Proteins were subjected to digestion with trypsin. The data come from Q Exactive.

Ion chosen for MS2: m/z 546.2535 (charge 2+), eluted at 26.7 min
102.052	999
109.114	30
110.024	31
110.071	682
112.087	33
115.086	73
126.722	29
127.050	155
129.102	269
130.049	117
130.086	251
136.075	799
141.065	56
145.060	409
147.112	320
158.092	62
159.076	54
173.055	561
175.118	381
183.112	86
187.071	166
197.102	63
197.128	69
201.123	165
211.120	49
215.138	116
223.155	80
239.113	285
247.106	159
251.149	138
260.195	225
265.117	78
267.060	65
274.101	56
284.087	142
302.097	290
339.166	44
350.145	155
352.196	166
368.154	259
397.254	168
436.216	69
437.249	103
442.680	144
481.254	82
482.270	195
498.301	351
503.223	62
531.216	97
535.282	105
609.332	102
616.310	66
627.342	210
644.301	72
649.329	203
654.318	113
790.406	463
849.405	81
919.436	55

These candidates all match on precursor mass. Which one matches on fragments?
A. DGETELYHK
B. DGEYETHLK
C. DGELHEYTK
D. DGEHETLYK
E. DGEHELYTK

Answer: B
Matched fragment ions of the b and y series: 5 for A, 8 for B, 6 for C, 5 for D and 5 for E.

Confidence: very high
Fragment assignments: H immonium (110.07) | y1-H2O (129.10) | y1-NH3 (130.09) | Y immonium (136.08) | a2 (145.06) | y1 (147.11) | internal-GE-CO (159.08) | b2 (173.06) | internal-GE (187.07) | internal-TH-CO (211.12) | internal-HL-CO (223.16) | internal-TH (239.11) | internal-HL (251.15) | y2 (260.20) | a3 (274.10) | b3-H2O (284.09) | b3 (302.10) | internal-ETH-H2O (350.15) | internal-THL (352.20) | internal-ETH (368.15) | y3 (397.25) | y4 (498.30) | internal-YETH (531.22) | y5-H2O (609.33) | y5 (627.34) | y6 (790.41)